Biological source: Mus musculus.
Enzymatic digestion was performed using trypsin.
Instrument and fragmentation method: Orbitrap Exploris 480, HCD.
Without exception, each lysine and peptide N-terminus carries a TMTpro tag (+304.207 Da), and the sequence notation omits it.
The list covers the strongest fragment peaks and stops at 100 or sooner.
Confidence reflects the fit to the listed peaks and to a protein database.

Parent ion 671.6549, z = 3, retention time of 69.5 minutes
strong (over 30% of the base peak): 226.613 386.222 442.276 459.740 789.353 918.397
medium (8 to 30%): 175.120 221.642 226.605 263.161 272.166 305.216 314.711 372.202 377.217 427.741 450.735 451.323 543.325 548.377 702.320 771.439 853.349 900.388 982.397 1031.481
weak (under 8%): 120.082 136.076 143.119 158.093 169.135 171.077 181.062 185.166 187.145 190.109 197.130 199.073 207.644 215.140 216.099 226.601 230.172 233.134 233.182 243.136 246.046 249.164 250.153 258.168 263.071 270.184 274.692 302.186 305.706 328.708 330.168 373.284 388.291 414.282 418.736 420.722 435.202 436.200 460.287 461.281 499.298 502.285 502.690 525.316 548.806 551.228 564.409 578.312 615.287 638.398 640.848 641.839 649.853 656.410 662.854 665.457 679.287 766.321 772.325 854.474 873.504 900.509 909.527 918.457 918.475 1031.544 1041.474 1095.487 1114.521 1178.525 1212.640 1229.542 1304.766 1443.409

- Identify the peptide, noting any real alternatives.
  {"HTLDM[+15.9949]LESSQDNM[+15.9949]R": "near certain, 99%"}

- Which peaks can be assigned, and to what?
  - 158.093: y1-NH3
- 175.120: y1
- 187.145: TL-CO internal
- 197.130: TL-H2O internal
- 215.140: TL internal
- 216.099: SQ internal
- 221.642: b1(2+)
- 243.136: LE internal
- 263.071: DM[+15.9949] internal
- 263.161: b2-H2O(2+)
- 272.166: b2(2+)
- 305.216: whole tag
- 328.708: b3(2+)
- 330.168: TLD internal
- 372.202: y3-CH4SO
- 377.217: b4-H2O(2+)
- 386.222: b4(2+)
- 414.282: a1
- 436.200: y3
- 442.276: b1
- 450.735: b5-H2O(2+)
- 459.740: b5(2+)
- 525.316: b2-H2O
- 543.325: b2
- 551.228: y4
- 615.287: y5-CH4SO
- 638.398: b3-H2O
- 656.410: b3
- 679.287: y5
- 702.320: y6-CH4SO
- 766.321: y6
- 771.439: b4
- 789.353: y7-CH4SO
- 853.349: y7
- 854.474: b5-CH4SO
- 918.397: y8-CH4SO
- 918.475: b5
- 982.397: y8
- 1031.481: y9-CH4SO
- 1095.487: y9
- 1178.525: y10-CH4SO